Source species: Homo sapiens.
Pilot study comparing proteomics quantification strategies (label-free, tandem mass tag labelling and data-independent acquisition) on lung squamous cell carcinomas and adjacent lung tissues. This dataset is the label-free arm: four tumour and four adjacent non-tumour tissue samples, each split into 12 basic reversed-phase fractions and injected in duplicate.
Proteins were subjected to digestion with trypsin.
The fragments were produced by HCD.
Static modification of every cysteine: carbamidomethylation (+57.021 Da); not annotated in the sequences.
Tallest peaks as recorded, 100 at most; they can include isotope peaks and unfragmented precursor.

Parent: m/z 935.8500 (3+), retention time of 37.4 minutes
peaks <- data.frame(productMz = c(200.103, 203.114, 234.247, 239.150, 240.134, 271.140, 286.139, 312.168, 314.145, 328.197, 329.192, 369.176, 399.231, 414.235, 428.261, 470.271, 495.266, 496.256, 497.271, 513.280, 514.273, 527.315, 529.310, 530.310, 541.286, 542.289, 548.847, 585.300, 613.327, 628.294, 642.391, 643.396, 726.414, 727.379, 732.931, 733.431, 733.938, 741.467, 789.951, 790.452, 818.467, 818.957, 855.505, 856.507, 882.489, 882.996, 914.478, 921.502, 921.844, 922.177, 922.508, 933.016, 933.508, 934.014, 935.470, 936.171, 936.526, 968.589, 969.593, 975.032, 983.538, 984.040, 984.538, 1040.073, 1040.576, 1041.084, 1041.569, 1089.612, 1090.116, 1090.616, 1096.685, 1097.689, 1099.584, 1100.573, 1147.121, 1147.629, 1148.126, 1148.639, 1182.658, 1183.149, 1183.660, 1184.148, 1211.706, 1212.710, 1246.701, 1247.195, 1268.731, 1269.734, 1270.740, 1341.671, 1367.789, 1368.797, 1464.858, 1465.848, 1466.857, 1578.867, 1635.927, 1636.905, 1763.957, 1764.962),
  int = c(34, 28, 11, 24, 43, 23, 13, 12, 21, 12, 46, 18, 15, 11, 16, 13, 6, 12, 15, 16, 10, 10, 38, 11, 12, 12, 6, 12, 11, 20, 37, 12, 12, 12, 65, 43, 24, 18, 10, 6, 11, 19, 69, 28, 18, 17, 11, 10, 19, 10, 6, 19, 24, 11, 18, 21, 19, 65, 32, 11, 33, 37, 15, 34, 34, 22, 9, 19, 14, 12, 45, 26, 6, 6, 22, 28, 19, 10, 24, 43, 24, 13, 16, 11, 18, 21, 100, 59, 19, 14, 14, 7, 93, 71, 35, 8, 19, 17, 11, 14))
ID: [+43.0058]-AAQKADVLTTGAGNPVGDKLNVITVGPR, probability 99%
Formula: C120H205N37O40 | Source protein: Catalase (CAT, P04040) | Position in protein: 20-47 | Protein's organism: Homo sapiens | Neutral mass: 2804.528 Da
Peak assignments: 329.192 y(3) | 428.261 y(4) | 529.310 y(5) | 642.391 y(6) | 741.467 y(7) | 855.505 y(8) | 968.589 y(9) | 1096.685 y(10) | 548.847 y(10)^2+ | 1211.706 y(11) | 1268.731 y(12) | 1367.789 y(13) | 1464.858 y(14) | 732.931 y(14)^2+ | 1578.867 y(15) | 789.951 y(15)^2+ | 1635.927 y(16) | 818.467 y(16)^2+ | 1763.957 y(18) | 882.489 y(18)^2+ | 933.016 y(19)^2+ | 983.538 y(20)^2+ | 1040.073 y(21)^2+ | 1089.612 y(22)^2+ | 1147.121 y(23)^2+ | 1182.658 y(24)^2+ | 1246.701 y(25)^2+ | 314.145 b(3) | 513.280 b(5) | 628.294 b(6) | 727.379 b(7) | 1099.584 b(11) | 1341.671 b(14) | 312.168 y(3)-NH3 | 975.032 y(20)-NH3^2+ | 495.266 b(5)-H2O | 496.256 b(5)-NH3 | 541.286 b(11)-H2O^2+ | 200.103 AQ internal | 286.139 ADV internal | 328.197 AQK internal | 369.176 PVGD internal | 414.235 KADV internal | 497.271 PVGDK internal | 530.310 y(5) iso1 | 643.396 y(6) iso1 | 733.431 y(14)^2+ iso1 | 733.938 y(14)^2+ iso2 | 790.452 y(15)^2+ iso1 | 856.507 y(8) iso1 | 882.996 y(18)^2+ iso1 | 969.593 y(9) iso1 | 984.040 y(20)^2+ iso1 | 984.538 y(20)^2+ iso2 | 1040.576 y(21)^2+ iso1 | 1041.084 y(21)^2+ iso2 | 1090.116 y(22)^2+ iso1 | 1090.616 y(22)^2+ iso2 | 1097.689 y(10) iso1 | 1147.629 y(23)^2+ iso1 | 1148.126 y(23)^2+ iso2 | 1212.710 y(11) iso1 | 1247.195 y(25)^2+ iso1 | 1269.734 y(12) iso1 | 1270.740 y(12) iso2 | 1368.797 y(13) iso1 | 1764.962 y(18) iso1